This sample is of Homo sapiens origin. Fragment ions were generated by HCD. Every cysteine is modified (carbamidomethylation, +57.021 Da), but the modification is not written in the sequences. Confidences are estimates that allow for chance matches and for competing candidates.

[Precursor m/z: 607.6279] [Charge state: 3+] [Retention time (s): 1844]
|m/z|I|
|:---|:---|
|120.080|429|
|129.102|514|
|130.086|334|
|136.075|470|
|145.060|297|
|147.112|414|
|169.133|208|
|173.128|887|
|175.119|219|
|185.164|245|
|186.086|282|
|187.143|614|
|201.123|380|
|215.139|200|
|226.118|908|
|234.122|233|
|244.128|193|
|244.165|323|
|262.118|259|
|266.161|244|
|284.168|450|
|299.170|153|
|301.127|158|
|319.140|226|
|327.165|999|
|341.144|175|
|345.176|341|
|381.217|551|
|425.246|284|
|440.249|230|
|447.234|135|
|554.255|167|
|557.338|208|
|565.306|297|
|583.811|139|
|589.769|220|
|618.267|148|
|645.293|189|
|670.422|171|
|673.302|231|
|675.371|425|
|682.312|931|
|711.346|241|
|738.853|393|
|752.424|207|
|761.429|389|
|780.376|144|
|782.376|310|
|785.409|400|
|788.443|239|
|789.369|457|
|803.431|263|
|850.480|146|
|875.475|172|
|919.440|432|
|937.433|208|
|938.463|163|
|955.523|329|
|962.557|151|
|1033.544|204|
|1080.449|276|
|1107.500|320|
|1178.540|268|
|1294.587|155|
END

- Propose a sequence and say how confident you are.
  {"(+43.01)-TVTLGQAGMHATYYHK": "99%"}

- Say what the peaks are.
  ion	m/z
y1-H2O	129.102
y1-NH3	130.086
imm. Y	136.075
b1	145.060
y1	147.112
int VT-CO	173.128
int GQ	186.086
int TL-CO	187.143
int VT	201.123
int TL	215.139
b2-H2O	226.118
b2	244.128
y2-H2O	266.161
y2	284.168
int LGQ	299.170
int YH	301.127
b3-H2O	327.165
b3	345.176
b4-H2O	440.249
y3	447.234
y9 2+	554.255
y10 2+	589.769
y11-NH3 2+	645.293
y12-H2O 2+	673.302
y12 2+	682.312
y5	711.346
y13 2+	738.853
y14-H2O 2+	780.376
y6	782.376
y7	919.440
y9	1107.500
y10	1178.540

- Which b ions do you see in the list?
  b1, b2 and b3.